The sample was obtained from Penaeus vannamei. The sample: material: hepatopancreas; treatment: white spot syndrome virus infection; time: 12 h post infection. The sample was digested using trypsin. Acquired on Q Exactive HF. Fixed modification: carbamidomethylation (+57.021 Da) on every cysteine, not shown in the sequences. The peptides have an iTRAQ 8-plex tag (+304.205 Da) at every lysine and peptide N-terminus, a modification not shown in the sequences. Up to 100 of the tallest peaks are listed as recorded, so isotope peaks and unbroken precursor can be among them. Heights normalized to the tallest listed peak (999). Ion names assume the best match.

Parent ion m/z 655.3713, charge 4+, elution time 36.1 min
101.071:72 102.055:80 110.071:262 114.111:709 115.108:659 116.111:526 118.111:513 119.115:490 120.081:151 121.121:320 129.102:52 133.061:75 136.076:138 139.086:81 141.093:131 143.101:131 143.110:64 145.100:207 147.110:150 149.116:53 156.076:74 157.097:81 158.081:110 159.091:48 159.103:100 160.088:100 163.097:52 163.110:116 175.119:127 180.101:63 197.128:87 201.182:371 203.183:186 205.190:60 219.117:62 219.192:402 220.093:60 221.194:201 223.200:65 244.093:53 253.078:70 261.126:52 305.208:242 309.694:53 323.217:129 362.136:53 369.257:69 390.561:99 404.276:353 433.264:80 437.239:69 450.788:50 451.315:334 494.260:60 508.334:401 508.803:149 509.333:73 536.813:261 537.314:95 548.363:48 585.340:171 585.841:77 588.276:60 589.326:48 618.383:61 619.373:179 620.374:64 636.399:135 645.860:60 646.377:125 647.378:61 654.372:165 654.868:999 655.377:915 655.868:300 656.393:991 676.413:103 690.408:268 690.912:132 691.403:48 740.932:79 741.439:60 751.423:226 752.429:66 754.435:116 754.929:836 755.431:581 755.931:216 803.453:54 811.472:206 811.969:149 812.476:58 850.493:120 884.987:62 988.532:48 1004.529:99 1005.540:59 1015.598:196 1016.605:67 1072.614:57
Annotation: 101.071 -> imm. Q | 102.055 -> imm. E | 114.111 -> reporter | 115.108 -> reporter | 116.111 -> reporter | 118.111 -> reporter | 119.115 -> reporter | 121.121 -> reporter | 136.076 -> imm. Y | 305.208 -> intact tag | 362.136 -> int. M(+15.99)VD | 369.257 -> b1²⁺ | 437.239 -> int. PPLE | 450.788 -> b2²⁺ | 451.315 -> y1 | 508.334 -> y2 | 509.333 -> y2 M+1 | 536.813 -> b4²⁺ | 537.314 -> b4²⁺ M+1 | 585.340 -> b5²⁺ | 585.841 -> b5²⁺ M+1 | 618.383 -> y3-H2O | 619.373 -> y3-NH3 | 620.374 -> y3-NH3 M+1 | 636.399 -> y3 | 690.408 -> b7²⁺ | 690.912 -> b7²⁺ M+1 | 751.423 -> y4 | 752.429 -> y4 M+1 | 754.929 -> b8²⁺ | 755.431 -> b8²⁺ M+1 | 755.931 -> b8²⁺ M+2 | 811.472 -> b9²⁺ | 811.969 -> b9²⁺ M+1 | 812.476 -> b9²⁺ M+2 | 850.493 -> y5 | 884.987 -> b10²⁺ | 1015.598 -> b3 | 1016.605 -> b3 M+1 | 1072.614 -> b4
Peptide call: KYN(+0.98)GPPLEIM(+15.99)VDQGK (99%)
Modifications: deamidation on N3 and oxidation on M10
Elemental formula: C96[13C]21H192N27[15N]3O34S
Calculated mass: 2617.4554 Da
Share of listed intensity explained: 50%
Bonds covered: 13 of 14
Protein: S-formylglutathione hydrolase (C7M84_002158, A0A3R7QHJ7)
Position in protein: 182-196
Species: Penaeus vannamei
Observed mass: 2617.456 Da
Order not shown by the fragments: P6-L7